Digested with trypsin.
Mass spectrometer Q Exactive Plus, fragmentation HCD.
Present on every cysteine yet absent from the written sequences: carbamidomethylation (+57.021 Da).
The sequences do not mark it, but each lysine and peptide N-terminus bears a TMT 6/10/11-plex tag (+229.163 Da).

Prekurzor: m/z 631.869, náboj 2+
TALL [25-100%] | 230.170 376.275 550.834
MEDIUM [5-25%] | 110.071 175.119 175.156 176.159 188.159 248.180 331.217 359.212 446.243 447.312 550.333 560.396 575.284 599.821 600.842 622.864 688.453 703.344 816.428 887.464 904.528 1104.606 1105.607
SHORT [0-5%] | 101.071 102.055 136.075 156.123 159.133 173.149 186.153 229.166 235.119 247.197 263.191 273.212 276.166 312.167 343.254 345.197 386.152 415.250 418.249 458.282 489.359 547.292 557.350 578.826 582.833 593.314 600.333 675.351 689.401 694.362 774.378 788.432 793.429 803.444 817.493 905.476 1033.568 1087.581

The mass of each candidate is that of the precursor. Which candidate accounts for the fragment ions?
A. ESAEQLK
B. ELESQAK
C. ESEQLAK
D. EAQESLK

Selected: C, ESEQLAK. Matching the b and y ions to the spectrum gives 8 for A, 6 for B, 12 for C and 6 for D.

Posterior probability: 99%
Fragment annotation: y1 at 376.275, y2 at 447.312, y3 at 560.396, y4 at 688.453, y5 at 817.493, y6 at 904.528, b1 at 359.212, b2 at 446.243, b3 at 575.284, b4 at 703.344, b5 at 816.428, b6 at 887.464, a1 at 331.217, a2 at 418.249, a3 at 547.292, a4 at 675.351, a5 at 788.432, precursor-H2O^2+ at 622.864, immonium Q at 101.071, immonium E at 102.055, intact tag at 230.170